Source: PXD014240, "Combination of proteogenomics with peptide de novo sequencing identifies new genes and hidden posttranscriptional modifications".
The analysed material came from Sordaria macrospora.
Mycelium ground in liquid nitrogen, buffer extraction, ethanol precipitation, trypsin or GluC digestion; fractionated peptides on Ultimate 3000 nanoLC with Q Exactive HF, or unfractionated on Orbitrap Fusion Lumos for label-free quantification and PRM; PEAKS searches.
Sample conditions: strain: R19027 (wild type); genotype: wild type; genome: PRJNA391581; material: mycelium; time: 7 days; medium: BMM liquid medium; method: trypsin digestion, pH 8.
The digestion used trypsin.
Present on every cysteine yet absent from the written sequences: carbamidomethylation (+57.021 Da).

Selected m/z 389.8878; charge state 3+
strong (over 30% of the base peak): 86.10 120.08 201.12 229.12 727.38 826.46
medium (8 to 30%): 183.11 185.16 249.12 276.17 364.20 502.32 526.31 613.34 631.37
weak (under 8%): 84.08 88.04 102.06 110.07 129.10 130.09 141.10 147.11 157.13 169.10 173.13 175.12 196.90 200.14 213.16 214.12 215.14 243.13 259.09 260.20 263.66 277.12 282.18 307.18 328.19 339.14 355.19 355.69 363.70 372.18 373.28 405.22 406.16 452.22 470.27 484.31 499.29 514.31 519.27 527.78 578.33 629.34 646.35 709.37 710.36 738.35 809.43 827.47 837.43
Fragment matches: 86.10: imm L/I, 88.04: imm D, 110.07: imm H, 175.12: y1, 185.16: LV-CO internal, 201.12: a2, 213.16: LV internal, 214.12: VN internal, 215.14: IT internal, 229.12: b2, 263.66: y4^2, 276.17: y2, 307.18: y5^2, 328.19: DLV internal, 339.14: NSH internal, 355.19: y6-H2O^2, 355.69: y6-NH3^2, 364.20: y6^2, 405.22: y7-NH3^2, 452.22: NSHI internal, 470.27: y8^2, 519.27: y9-NH3^2, 526.31: y4, 527.78: y9^2, 613.34: y5, 709.37: y6-H2O, 710.36: y6-NH3, 727.38: y6, 809.43: y7-NH3, 826.46: y7
Matches:
1) LDLVNSHITR: secure
Modifications: none | Elemental formula: C50H86N16O16 | Error: +0.7 ppm | Intensity explained: 68% | Cleavages seen: 8 of 9 | From protein: HAUS augmin-like complex subunit 1 (SMACR_08300, A0A8S8ZJ64) | Location: 193-202 | Neutral mass: 1166.642 Da